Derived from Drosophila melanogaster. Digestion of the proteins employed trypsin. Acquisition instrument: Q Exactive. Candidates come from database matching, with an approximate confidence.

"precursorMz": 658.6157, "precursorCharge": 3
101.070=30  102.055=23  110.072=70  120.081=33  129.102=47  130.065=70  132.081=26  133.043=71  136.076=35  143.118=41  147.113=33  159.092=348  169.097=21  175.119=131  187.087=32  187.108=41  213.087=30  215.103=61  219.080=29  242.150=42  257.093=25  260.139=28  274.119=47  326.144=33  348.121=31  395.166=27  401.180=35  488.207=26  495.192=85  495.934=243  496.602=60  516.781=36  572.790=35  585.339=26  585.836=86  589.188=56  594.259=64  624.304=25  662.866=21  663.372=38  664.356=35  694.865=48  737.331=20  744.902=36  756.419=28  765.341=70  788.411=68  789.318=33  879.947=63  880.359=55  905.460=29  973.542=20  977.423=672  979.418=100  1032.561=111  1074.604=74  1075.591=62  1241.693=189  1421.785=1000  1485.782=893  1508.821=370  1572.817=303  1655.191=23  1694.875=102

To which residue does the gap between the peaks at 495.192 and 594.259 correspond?
The residue matching the gap of 99.067 is valine (V), residue mass 99.068.

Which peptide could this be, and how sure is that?
- M[+15.9949]AEFVGSC[+57.0215]VPDC[+57.0215]TDLEK - 99%

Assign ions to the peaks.
y1 +K: 147.113
y6: 765.341
y7 +D: 880.359
y8 +P: 977.423
b2 +M[+15.9949]A: 219.080
b3 +E: 348.121
b4 +F: 495.192
b5 +V: 594.259
y1-H2O: 129.102
immonium E: 102.055
immonium F: 120.081
immonium C(cam): 133.043
Probable second peptide in the scan: VDWSPM[+15.9949]AGITGTRPVVDR, 3+, precursor 658.34. Ions: y1 175.119, b2 215.103, b3 401.180, y5 585.339, y12 1241.693, y14 1485.782, y15 1572.817